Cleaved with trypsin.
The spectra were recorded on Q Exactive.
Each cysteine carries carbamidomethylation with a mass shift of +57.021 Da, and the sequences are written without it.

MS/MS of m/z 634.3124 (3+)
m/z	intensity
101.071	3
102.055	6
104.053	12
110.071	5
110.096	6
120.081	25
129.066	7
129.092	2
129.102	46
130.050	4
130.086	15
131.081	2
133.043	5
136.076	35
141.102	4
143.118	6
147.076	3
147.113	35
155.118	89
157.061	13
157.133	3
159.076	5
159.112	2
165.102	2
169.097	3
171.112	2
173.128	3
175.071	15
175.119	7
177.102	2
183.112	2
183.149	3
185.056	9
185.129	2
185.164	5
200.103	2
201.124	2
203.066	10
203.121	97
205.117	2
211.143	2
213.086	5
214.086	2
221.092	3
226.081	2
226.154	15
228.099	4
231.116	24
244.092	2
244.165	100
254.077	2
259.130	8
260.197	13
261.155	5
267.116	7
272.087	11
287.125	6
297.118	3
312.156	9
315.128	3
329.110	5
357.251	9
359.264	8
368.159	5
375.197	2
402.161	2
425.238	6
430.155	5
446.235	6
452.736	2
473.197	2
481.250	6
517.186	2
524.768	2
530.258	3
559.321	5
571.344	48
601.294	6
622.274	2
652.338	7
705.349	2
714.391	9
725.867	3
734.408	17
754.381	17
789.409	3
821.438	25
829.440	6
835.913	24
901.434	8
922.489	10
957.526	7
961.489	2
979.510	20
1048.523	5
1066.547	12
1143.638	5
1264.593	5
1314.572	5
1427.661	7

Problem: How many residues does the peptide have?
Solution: Its length is 17 residues.

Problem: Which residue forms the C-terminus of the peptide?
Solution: Lysine, written K.

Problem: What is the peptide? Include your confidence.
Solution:
#1 VMYGFCSVKDSQAALPK	99%

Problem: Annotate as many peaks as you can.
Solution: imm. Q (101.071), imm. M (104.053), imm. F (120.081), y1-H2O (129.102), y1-NH3 (130.086), imm. C(cam) (133.043), imm. Y (136.076), y1 (147.113), AL-CO internal (157.133), DS-CO internal (175.071), LP-CO internal (183.149), DS-H2O internal (185.056), AL internal (185.129), QA internal (200.103), DS internal (203.066), a2 (203.121), LP internal (211.143), YG internal (221.092), y2-H2O (226.154), b2 (231.116), y2 (244.165), y3 (357.251), YGF internal (368.159), DSQA internal (402.161), y16+++ (601.294), y12++ (652.338), y13++ (725.867), y14++ (754.381), y8 (829.440), y15++ (835.913), y16++ (901.434), y11 (1143.638)